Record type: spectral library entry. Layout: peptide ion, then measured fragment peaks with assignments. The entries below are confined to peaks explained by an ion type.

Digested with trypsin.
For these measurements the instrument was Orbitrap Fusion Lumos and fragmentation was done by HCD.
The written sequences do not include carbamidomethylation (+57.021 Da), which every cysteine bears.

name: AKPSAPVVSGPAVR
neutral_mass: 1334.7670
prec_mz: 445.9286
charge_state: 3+
x: [127.086, 141.102, 145.060, 155.081, 157.097, 159.112, 167.081, 169.097, 169.133, 175.119, 185.092, 187.107, 197.128, 200.139, 221.642, 226.118, 238.118, 242.113, 250.152, 256.129, 257.160, 267.655, 268.165, 274.187, 276.660, 280.165, 285.155, 293.669, 296.196, 297.192, 313.150, 325.186, 326.194, 345.224, 353.181, 367.233, 384.224, 425.251, 437.250, 438.234, 441.262, 442.276, 452.249, 455.260, 482.271, 499.298, 551.317, 552.313, 568.320, 586.329, 623.386, 633.370, 634.358, 651.381, 667.386, 685.397, 750.449, 784.466, 863.505, 881.517, 1039.587]
height: [2, 2, 3, 1, 1, 2, 3, 3, 6, 11, 2, 2, 4, 7, 26, 2, 7, 1, 4, 7, 2, 5, 2, 3, 16, 2, 1, 2, 3, 3, 3, 2, 2, 10, 3, 1, 4, 4, 2, 5, 2, 33, 12, 20, 3, 37, 3, 5, 4, 100, 4, 4, 4, 42, 2, 35, 5, 5, 2, 6, 2]
ion: ["internal GP-CO", "internal AP-CO", "internal SG", "internal GP", "internal PS-CO", "internal VS-CO", "internal PS-H2O", "internal AP", "internal PV-CO", "y1", "internal PS", "internal VS", "internal PV", "b2", "y4++", "internal GPA", "internal PSA-H2O", "internal SGP", "y5++", "internal PSA", "y2-NH3", "b6-H2O++", "internal APV", "y2", "b6++", "b3-NH3", "y6-NH3++", "y6++", "internal PVV", "b3", "internal SGPA", "internal GPAV", "b7++", "y3", "internal PSAP", "internal APVV", "b4", "y4-NH3", "b5-H2O", "b5-NH3", "y9++", "y4", "internal PSAPV", "b5", "y5-NH3", "y5", "internal PSAPVV", "b6", "y6-H2O", "y6", "a7", "b7-H2O", "b7-NH3", "b7", "y7-H2O", "y7", "b8", "y8", "y9-H2O", "y9", "y11"]
Posterior probability: 98%

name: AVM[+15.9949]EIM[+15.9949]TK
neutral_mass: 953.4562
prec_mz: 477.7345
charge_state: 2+
x: [102.055, 129.102, 130.086, 143.118, 147.112, 171.112, 248.159, 318.147, 331.197, 360.683, 390.168, 392.682, 395.195, 410.216, 442.214, 445.736, 508.279, 573.322, 637.324, 720.359, 784.358]
height: [8, 49, 21, 100, 30, 22, 8, 9, 7, 32, 6, 18, 27, 6, 10, 15, 21, 10, 24, 57, 73]
ion: ["E immonium", "y1-H2O", "y1-NH3", "a2", "y1", "b2", "y2", "b3", "y3-CH4SO", "y6-CH4SO++", "internal M[+15.9949]EI", "y6++", "y3", "y7-CH4SO++", "y7++", "precursor-CH4SO++", "y4", "y5-CH4SO", "y5", "y6-CH4SO", "y6"]
Posterior probability: 99%

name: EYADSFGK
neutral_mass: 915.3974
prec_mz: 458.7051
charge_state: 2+
x: [102.055, 120.080, 129.102, 130.086, 136.075, 147.112, 187.107, 204.134, 211.108, 265.118, 275.102, 277.133, 293.114, 351.202, 438.233, 553.260, 624.299]
height: [9, 36, 56, 16, 54, 59, 18, 55, 12, 45, 15, 13, 13, 22, 55, 64, 100]
ion: ["a1", "F immonium", "y1-H2O", "y1-NH3", "Y immonium", "y1", "y2-NH3", "y2", "y4-NH3++", "a2", "b2-H2O", "y5++", "b2", "y3", "y4", "y5", "y6"]
Posterior probability: 99%

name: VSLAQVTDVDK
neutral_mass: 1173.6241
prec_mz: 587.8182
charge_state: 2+
x: [129.102, 130.086, 147.112, 159.113, 187.107, 262.140, 282.181, 371.229, 476.234, 577.283, 676.350, 787.380, 804.409, 875.446, 988.529, 1075.559]
height: [38, 16, 30, 12, 24, 11, 38, 14, 12, 37, 55, 19, 57, 100, 30, 43]
ion: ["y1-H2O", "y1-NH3", "y1", "a2", "b2", "y2", "b3-H2O", "b4", "y4", "y5", "y6", "y7-NH3", "y7", "y8", "y9", "y10"]
Posterior probability: 99%